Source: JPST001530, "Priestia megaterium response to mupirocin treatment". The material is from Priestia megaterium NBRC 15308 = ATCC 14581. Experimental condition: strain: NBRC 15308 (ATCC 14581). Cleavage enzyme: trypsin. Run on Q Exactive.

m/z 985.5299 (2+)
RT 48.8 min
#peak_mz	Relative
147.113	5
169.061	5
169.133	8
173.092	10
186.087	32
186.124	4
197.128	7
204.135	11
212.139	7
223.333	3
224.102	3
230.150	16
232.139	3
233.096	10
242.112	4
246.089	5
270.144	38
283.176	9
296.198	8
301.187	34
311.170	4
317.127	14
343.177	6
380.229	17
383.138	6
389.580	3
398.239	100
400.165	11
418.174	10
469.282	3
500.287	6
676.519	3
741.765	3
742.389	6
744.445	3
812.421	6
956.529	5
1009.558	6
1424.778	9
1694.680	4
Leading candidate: ANMTKPVVGFIGGQTAPPGK - near certain
Modifications: none | Intensity explained: 87% | Bond coverage: 11 of 19 | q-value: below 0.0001 | Source protein: Succinate--CoA ligase [ADP-forming] subunit alpha (sucD, A0A0B6AQA9) | Species: Priestia megaterium
Fragment matches: 147.11 is y1, 169.06 is b2-17, 169.13 is internal-PV-28, 173.09 is internal-TA, 186.09 is b2, 186.12 is y2-18, 197.13 is internal-PV, 204.14 is y2, 212.14 is internal-TK-18, 230.15 is internal-TK, 233.10 is internal-MT, 246.09 is internal-NM, 270.14 is internal-TAP, 283.18 is y3-18, 296.20 is internal-PVV, 301.19 is y3, 317.13 is b3, 380.23 is y4-18, 398.24 is y4, 400.17 is b4-18, 418.17 is b4, 469.28 is y5, 500.29 is internal-PVVGF, 742.39 is b7, 812.42 is y9, 1424.78 is y15